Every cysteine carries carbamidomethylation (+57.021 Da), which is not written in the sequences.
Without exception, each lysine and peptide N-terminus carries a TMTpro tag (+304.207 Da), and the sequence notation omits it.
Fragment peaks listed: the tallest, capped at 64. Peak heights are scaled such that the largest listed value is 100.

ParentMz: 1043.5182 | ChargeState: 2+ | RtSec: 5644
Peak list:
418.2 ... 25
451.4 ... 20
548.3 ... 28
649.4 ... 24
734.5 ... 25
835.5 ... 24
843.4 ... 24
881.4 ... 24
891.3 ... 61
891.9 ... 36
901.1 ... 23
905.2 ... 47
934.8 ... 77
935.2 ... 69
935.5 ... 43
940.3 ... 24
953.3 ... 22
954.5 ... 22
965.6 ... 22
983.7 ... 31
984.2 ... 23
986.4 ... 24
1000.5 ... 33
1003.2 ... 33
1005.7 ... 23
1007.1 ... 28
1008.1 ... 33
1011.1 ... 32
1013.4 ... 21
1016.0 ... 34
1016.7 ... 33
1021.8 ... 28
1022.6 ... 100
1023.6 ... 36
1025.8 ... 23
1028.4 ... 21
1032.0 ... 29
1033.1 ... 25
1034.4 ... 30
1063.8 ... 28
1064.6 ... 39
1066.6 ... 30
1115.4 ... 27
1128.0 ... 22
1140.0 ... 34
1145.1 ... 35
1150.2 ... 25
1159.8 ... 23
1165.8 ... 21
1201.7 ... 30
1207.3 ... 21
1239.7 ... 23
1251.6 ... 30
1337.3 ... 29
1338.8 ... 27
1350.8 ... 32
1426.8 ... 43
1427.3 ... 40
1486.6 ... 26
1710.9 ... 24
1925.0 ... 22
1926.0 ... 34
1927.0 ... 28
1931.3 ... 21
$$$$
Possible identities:
1) ACLSVNDAFVTGEWGR (uncertain)
Peak annotations:
| m/z | ion |
|---|---|
| 418.2 | y3 |
| 649.4 | b3 |
| 835.5 | b5 |
| 1022.6 | y9 |
| 1023.6 | y9 iso1 |
| 1034.4 | precursor-H2O++ |
| 1064.6 | b7 |
| 1251.6 | y11 |
| 1350.8 | y12 |
| 1710.9 | y15 |

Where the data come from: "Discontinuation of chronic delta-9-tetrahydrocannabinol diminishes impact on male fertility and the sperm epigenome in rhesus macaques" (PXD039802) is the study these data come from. Material from Macaca mulatta was analysed. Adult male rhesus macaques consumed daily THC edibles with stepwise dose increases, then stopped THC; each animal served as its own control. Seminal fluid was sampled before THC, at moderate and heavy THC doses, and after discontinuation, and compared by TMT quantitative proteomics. Conditions of this sample: run type: fraction series; material: seminal fluid; mixed conditions: pre-THC, moderate THC, heavy THC and post-discontinuation samples plus pooled reference. Protein digestion was performed with trypsin. Which instrument? Orbitrap Fusion. Fragment masses are of low resolution, good to about 0.5 m/z.